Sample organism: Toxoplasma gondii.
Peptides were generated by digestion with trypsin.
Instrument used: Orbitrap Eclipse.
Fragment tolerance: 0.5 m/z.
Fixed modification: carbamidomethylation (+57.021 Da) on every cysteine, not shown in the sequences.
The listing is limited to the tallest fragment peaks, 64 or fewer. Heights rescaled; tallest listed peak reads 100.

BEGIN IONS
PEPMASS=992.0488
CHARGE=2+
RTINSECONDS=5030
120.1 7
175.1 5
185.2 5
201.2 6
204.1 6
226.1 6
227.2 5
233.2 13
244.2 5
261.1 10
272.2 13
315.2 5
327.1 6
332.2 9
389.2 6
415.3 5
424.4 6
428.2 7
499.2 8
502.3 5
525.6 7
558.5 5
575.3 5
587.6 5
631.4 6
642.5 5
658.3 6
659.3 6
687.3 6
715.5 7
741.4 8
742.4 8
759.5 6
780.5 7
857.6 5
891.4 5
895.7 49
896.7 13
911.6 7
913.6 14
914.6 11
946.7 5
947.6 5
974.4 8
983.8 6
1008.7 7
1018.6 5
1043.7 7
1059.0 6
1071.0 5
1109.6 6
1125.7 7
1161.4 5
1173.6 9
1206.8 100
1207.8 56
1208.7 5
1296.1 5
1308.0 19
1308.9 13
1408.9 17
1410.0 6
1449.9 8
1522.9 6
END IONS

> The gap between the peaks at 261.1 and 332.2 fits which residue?
Taking the difference yields 71.1, in agreement with alanine (A), residue mass 71.0.

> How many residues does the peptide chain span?
18 amino acid residues.

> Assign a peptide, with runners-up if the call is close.
FLAENTTPTLPSVQLVPR, 0.99

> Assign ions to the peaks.
y1 175.1
y2 272.2
y8 895.7
y9 1008.7
y11 1206.8
y12 1308.0
y13 1408.9
y14 1522.9
b2 261.1
b3 332.2
b5 575.3
y7-H2O 780.5
b5-NH3 558.5
b6-H2O 658.3
b6-NH3 659.3
b7-H2O 759.5
b8-NH3 857.6
a2 233.2
y8 iso1 896.7
y11 iso1 1207.8
y12 iso1 1308.9
y13 iso1 1410.0

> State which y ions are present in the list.
y1, y2, y8, y9, y11, y12, y13 and y14.